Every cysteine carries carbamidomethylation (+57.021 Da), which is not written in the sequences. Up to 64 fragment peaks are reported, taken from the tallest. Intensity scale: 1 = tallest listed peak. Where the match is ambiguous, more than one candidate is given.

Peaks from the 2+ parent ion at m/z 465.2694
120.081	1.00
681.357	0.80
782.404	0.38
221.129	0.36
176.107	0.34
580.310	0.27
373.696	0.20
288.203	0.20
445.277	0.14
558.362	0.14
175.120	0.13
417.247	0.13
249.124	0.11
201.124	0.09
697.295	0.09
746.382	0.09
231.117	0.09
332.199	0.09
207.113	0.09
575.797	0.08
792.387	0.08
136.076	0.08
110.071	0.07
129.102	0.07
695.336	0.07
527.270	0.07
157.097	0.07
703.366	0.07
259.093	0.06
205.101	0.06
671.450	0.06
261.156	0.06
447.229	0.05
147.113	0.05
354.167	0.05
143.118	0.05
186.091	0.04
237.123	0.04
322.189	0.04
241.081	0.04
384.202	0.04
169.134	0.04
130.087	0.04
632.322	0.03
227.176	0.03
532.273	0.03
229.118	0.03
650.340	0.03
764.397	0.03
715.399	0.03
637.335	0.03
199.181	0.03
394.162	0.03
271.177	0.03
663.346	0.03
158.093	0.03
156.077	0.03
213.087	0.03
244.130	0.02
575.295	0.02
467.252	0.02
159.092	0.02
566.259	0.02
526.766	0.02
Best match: EEILLANK
Match confidence: 0.90
Molecular formula: C41H72N10O14
Monoisotopic mass: 928.5229 Da
Bonds covered: 5 of 7
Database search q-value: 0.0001
From protein: Delta-1-pyrroline-5-carboxylate synthase (Aldh18a1, Q9Z110)
Position in protein: 401-408
Precursor neutral mass: 928.524 Da
Order not shown by the fragments: L5-A6
Annotated peaks: {"y1": 147.11, "y2": 261.16, "y4": 445.28, "y5": 558.36, "y6": 671.45, "b2": 259.09, "y1-H2O": 129.10, "y1-NH3": 130.09, "y2-NH3": 244.13, "b2-H2O": 241.08, "b3-H2O": 354.17, "b4-H2O": 467.25}
Another precursor seems to contribute: FTTYEIR [z=2] - y1 175.12, b2 249.12, y2 288.20, y3 417.25, y4 580.31, y5 681.36, y6 782.40

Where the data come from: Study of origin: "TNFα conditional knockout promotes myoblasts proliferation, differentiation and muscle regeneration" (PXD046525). Sample from Mus musculus. Conditions of this sample: material: primary myoblasts; genotype: floxed control (Tnf flox); time: 2 days differentiation; extract: nuclear protein fraction. The digest was prepared with trypsin. Acquired on Orbitrap Exploris 480 with HCD.